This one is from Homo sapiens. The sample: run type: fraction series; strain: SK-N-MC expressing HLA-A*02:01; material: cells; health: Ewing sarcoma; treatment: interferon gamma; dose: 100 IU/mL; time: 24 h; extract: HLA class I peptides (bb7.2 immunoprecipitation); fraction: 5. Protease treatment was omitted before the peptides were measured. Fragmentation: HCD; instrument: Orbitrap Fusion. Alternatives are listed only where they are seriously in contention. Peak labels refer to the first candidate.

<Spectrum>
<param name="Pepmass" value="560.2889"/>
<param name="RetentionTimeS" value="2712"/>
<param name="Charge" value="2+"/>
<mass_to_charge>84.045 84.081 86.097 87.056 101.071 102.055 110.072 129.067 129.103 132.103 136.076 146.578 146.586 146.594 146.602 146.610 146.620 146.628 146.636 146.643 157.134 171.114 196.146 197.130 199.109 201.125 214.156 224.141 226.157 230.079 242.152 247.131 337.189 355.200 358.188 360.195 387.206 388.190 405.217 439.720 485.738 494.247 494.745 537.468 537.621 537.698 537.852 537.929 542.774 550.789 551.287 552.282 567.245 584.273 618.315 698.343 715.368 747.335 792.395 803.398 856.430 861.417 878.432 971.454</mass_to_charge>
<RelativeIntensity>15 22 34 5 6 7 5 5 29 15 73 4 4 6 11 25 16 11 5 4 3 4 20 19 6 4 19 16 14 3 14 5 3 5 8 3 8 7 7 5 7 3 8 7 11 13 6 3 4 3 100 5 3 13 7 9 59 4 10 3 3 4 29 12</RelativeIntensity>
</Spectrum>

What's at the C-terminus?
It is leucine or isoleucine (L/I).

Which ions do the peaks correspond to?
y1 (132.10), y2 (247.13), y5 (618.32), y6 (715.37), y6++ (358.19), y7 (878.43), y7++ (439.72), b2 (242.15), b3 (405.22), b8++ (494.75), y6-NH3 (698.34), b2-H2O (224.14), b3-H2O (387.21), b3-NH3 (388.19), b7-NH3 (856.43), b8-NH3 (971.45), b8-H2O++ (485.74), a1 (101.07), a2 (214.16), precursor-H2O++ (551.29), PK internal (226.16), ND internal (230.08), PKE-H2O internal (337.19), PKE internal (355.20), PKEND internal (584.27), imm E-H2O (84.05), imm K-NH3 (84.08), imm L/I (86.10), imm N (87.06), imm E (102.06), imm Y (136.08)

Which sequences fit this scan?
QLYPKENDL - 99%

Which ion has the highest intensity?
Peak at m/z 551.287, assigned precursor-H2O++: the whole peptide after loss of water.

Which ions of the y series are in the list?
y1, y2, y5, y6 and y7.

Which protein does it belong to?
Probable helicase senataxin (SETX, Q7Z333), residues 1802 to 1810.

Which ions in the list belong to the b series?
b2, b3 and b8.